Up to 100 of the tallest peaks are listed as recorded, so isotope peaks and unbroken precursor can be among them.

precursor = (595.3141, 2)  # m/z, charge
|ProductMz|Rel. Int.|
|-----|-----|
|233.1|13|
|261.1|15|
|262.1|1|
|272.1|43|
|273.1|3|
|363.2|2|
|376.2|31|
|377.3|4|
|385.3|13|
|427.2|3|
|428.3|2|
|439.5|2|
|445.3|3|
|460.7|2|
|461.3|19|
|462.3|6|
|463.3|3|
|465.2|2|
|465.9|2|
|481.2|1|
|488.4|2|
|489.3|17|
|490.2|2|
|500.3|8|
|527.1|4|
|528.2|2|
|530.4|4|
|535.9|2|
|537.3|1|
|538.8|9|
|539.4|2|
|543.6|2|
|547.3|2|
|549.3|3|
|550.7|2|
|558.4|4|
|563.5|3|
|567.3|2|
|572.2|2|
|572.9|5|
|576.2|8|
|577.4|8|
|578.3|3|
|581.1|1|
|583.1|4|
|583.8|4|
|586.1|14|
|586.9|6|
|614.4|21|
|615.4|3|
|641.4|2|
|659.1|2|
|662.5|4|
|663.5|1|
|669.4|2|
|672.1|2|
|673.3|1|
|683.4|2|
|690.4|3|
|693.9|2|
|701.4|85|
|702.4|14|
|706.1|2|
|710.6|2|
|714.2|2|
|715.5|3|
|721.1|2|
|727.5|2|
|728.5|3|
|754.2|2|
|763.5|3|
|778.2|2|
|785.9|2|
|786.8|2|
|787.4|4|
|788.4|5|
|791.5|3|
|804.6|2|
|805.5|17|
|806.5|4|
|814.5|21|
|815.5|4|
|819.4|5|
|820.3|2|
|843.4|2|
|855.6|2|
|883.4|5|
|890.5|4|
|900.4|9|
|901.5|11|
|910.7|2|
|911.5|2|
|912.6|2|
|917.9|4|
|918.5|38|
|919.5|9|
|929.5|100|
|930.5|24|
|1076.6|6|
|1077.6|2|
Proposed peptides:
1. IFDISNDIPR	confident
PTMs: none
Error: -0.2 ppm
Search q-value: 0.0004
Precursor neutral mass: 1188.614 Da
Order not shown by the fragments: P9-R10
Peak annotations: 272.1 is y2, 385.3 is y3, 500.3 is y4, 614.4 is y5, 701.4 is y6, 814.5 is y7, 929.5 is y8, 1076.6 is y9, 538.8 is y9^2+, 261.1 is b2, 376.2 is b3, 489.3 is b4, 576.2 is b5, 690.4 is b6, 805.5 is b7, 918.5 is b8, 558.4 is b5-18, 787.4 is b7-18, 788.4 is b7-17, 900.4 is b8-18, 901.5 is b8-17, 233.1 is a2, 461.3 is a4, 890.5 is a8, 377.3 is b3 iso1, 490.2 is b4 iso1, 615.4 is y5 iso1, 702.4 is y6 iso1, 806.5 is b7 iso1, 815.5 is y7 iso1, 919.5 is b8 iso1, 930.5 is y8 iso1, 1077.6 is y9 iso1

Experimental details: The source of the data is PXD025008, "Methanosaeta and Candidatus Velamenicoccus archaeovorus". Conditions of this sample: run type: fraction series; organism: Methanosaeta and Candidatus Velamenicoccus archaeovorus (enrichment culture); material: cells; medium: methanogenic medium with limonene as carbon source; fraction: gel slice 10. Digest: trypsin. Instrument and fragmentation method: LTQ Orbitrap Velos, CID. MS2 resolution: low (0.5 m/z tolerance).